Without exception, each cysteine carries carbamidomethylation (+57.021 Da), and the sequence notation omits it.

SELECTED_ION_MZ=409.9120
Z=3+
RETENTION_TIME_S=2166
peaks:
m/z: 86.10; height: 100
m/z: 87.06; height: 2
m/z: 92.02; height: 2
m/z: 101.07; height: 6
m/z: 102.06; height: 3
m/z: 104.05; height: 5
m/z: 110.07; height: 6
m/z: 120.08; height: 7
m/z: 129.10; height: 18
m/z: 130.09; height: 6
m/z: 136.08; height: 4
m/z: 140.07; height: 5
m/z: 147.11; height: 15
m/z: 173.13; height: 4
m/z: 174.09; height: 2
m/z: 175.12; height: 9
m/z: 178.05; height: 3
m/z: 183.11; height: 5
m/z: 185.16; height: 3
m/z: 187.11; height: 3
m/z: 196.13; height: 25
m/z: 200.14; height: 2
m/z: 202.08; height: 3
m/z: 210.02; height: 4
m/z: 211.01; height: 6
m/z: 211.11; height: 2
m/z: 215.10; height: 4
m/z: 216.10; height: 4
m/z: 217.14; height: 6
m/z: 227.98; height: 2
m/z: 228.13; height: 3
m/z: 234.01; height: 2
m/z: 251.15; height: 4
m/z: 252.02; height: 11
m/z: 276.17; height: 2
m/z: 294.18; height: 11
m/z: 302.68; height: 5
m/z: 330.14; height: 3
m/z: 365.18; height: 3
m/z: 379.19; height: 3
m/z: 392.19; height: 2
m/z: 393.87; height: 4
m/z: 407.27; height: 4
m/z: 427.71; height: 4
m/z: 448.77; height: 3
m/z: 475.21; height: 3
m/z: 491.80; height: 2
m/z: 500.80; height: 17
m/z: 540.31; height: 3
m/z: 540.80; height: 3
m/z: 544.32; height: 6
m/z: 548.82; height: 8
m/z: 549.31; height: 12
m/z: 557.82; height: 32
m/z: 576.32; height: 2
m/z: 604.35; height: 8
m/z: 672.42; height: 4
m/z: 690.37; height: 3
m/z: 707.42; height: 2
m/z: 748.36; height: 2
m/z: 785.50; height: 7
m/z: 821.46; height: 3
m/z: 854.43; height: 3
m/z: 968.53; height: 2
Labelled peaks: 147.11 = y1; 294.18 = y2; 407.27 = y3; 544.32 = y4; 672.42 = y5; 785.50 = y6; 500.80 = y8++; 557.82 = y9++; 228.13 = b2; 821.46 = b7; 129.10 = y1-H2O; 130.09 = y1-NH3; 276.17 = y2-H2O; 448.77 = y7-NH3++; 491.80 = y8-H2O++; 548.82 = y9-H2O++; 549.31 = y9-NH3++; 211.11 = b2-NH3; 200.14 = a2; 174.09 = internal-NS-CO; 202.08 = internal-NS; 216.10 = internal-SQ; 251.15 = internal-HI; 330.14 = internal-NSQ; 86.10 = imm(L/I); 87.06 = imm(N); 101.07 = imm(Q); 110.07 = imm(H); 120.08 = imm(F)
Top hit: INSQLKHIFK
P(correct): 0.99
PTMs: none | Calculated mass: 1226.7135 Da | Mass error: +0.5 ppm | Matched intensity: 65% | Backbone bonds with an ion: 8 of 9 | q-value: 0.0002 | Species: Homo sapiens | Neutral mass: 1226.714 Da | Residues whose order the peaks leave open: S3-Q4

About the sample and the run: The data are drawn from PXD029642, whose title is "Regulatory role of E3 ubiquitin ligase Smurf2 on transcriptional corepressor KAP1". The sample under study is from Homo sapiens. Experimental condition: strain: HEK293T; material: cells; genotype: FLAG-KAP1 overexpression. Protein digestion was performed with trypsin. MS instrument: Q Exactive | fragmentation: HCD.